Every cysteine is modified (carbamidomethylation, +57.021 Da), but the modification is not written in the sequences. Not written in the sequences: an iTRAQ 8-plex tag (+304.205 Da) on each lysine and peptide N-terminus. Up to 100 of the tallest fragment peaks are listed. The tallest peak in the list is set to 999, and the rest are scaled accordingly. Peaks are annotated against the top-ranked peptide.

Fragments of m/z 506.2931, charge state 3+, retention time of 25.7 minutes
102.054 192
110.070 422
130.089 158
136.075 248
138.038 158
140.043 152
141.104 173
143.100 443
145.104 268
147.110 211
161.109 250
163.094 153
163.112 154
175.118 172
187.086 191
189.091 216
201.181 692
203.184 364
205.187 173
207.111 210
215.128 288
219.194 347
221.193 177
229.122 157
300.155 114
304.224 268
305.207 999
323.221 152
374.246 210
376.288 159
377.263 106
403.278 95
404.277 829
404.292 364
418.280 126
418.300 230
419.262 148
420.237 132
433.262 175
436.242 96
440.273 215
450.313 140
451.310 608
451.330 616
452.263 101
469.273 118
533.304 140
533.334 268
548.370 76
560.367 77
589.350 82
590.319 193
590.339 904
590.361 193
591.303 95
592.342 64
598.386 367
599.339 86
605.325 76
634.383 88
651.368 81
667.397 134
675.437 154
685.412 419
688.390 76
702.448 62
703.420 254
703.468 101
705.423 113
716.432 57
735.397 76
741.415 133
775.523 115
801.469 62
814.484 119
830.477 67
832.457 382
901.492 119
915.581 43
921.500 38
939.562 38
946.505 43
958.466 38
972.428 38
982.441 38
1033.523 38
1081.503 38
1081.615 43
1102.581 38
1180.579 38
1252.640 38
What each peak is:
451.31 y1
598.39 y2
685.41 y3
814.48 y4
404.28 b1
533.33 b2
590.34 b3
703.42 b4
832.46 b5
667.40 y3-H2O
901.49 b6-H2O
376.29 a1
675.44 a4
300.16 int. EGL
102.05 Imm-E
305.21 intact tag
First choice: VEGLESFK, secure, 99%
Modifications: only the fixed ones; Mass error: -12.1 ppm; Explained intensity: 34%; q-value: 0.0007; Residues whose order the peaks leave open: none

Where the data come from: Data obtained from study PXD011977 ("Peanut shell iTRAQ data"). This one is from Arachis hypogaea. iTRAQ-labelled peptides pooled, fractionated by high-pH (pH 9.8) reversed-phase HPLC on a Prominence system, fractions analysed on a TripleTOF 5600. The sample: run type: fraction series; material: shell; extract: high-pH reversed-phase peptide fraction; itraq channels: mixed treatment conditions. The peptides result from digestion with trypsin. Instrument | TripleTOF 5600.